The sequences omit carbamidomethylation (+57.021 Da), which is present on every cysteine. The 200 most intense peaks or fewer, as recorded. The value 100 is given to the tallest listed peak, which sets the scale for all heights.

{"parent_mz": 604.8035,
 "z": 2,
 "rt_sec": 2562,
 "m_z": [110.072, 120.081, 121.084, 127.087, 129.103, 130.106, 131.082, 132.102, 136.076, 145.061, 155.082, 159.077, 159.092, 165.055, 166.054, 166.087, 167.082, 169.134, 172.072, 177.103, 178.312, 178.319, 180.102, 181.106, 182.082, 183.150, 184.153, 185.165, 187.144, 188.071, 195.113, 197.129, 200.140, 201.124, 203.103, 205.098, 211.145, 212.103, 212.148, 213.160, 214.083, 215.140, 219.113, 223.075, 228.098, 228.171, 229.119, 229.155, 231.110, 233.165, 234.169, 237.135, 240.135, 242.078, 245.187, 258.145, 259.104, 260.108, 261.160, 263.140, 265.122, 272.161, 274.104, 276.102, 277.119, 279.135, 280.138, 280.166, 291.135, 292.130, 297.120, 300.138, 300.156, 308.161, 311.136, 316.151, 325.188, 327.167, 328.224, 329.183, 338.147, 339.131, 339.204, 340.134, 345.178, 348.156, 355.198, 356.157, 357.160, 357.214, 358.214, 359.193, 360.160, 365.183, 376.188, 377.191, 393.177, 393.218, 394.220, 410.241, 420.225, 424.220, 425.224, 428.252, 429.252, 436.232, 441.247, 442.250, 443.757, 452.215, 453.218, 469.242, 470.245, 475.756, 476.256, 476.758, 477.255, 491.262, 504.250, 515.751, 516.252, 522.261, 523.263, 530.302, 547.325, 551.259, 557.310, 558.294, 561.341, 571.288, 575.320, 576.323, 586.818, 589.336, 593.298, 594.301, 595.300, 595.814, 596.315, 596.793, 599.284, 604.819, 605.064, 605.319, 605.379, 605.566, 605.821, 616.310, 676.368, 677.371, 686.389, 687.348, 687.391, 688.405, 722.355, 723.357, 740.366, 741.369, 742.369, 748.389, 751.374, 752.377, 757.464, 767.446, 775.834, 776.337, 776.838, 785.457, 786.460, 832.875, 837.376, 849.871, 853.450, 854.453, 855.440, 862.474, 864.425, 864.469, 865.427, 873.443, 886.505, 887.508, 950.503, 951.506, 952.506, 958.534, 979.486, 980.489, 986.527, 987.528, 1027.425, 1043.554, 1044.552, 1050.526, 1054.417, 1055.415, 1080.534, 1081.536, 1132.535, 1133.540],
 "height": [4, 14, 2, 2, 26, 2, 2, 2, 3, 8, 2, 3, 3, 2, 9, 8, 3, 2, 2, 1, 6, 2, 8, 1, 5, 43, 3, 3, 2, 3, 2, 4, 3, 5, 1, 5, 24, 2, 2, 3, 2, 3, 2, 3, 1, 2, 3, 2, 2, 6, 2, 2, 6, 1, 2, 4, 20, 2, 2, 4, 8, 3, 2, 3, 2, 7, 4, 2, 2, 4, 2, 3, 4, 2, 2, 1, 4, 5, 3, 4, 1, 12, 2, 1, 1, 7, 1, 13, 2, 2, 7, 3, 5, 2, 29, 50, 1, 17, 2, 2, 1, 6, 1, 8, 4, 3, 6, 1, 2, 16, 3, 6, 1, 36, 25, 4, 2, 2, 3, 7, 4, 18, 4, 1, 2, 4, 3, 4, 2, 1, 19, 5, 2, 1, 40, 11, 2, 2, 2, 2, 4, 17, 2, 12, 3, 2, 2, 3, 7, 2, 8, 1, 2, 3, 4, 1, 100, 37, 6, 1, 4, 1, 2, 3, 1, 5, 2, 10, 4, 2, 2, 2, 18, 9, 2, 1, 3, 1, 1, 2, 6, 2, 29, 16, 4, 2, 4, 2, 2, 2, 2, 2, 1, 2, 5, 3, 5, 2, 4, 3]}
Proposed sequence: SGNPIFAEKVM[+15.9949] - firm, 99%
Calculated mass: 1207.5907 Da
Share of listed intensity explained: 62%
Backbone bonds with an ion: 9 of 10
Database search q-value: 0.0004
Protein: Mannosyl-oligosaccharide 1,2-alpha-mannosidase IA (MAN1A1, P33908)
Location: 364-374
Observed mass: 1207.592 Da
Residues whose order the peaks leave open: S1-G2
Matched peaks: 120.081: imm(F), 121.084: imm(F) isotope, 145.061: b2, 166.054: y1, 172.072: internal GN, 183.150: internal PI-28, 184.153: internal PI-28 isotope, 201.124: y2-64, 211.145: internal PI, 212.103: internal NP, 212.148: internal PI isotope, 219.113: internal FA, 228.171: internal KV, 231.110: a3, 233.165: internal IF-28, 234.169: internal IF-28 isotope, 240.135: internal EK-18, 242.078: b3-17, 258.145: internal EK, 259.104: b3, 260.108: b3 isotope, 261.160: internal IF, 265.122: y2, 325.188: internal NPI, 329.183: internal AEK, 338.147: b4-18, 339.131: b4-17, 339.204: internal EKV-18, 340.134: b4-17 isotope, 348.156: internal FAE, 356.157: b4, 357.160: b4 isotope, 357.214: internal EKV, 358.214: internal PIF, 376.188: y3-17, 393.218: y3, 394.220: y3 isotope, 428.252: internal AEKV, 429.252: internal PIFA, 441.247: a5, 442.250: a5 isotope, 443.757: y8-64^2, 452.215: b5-17, 453.218: b5-17 isotope, 469.242: b5, 470.245: b5 isotope, 475.756: y8^2, 476.256: y8^2 isotope, 476.758: y8^2 2nd isotope, 477.255: y8^2 3rd isotope, 504.250: y4-18, 522.261: y4, 523.263: y4 isotope, 558.294: internal PIFAE, 593.298: y5, 594.301: y5 isotope, 595.300: y5 2nd isotope, 599.284: b6-17, 616.310: b6, 676.368: y6-64, 677.371: y6-64 isotope, 686.389: internal PIFAEK, 687.348: b7, 687.391: internal PIFAEK isotope, 722.355: y6-18, 723.357: y6-18 isotope, 740.366: y6, 741.369: y6 isotope, 742.369: y6 2nd isotope, 853.450: y7, 854.453: y7 isotope, 886.505: y8-64, 887.508: y8-64 isotope, 950.503: y8, 951.506: y8 isotope, 952.506: y8 2nd isotope, 1043.554: b10, 1044.552: b10 isotope

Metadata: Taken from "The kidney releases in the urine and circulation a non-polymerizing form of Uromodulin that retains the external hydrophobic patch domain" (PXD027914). Species: Homo sapiens. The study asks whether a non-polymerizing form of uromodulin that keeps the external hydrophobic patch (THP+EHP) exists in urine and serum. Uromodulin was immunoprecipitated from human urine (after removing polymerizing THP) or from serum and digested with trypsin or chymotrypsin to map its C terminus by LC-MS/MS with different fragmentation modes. The sample: method: Orbitrap Fusion Lumos, chymotrypsin digest, EThcD. The proteins had been digested by chymotrypsin. Precursor fragmentation: HCD.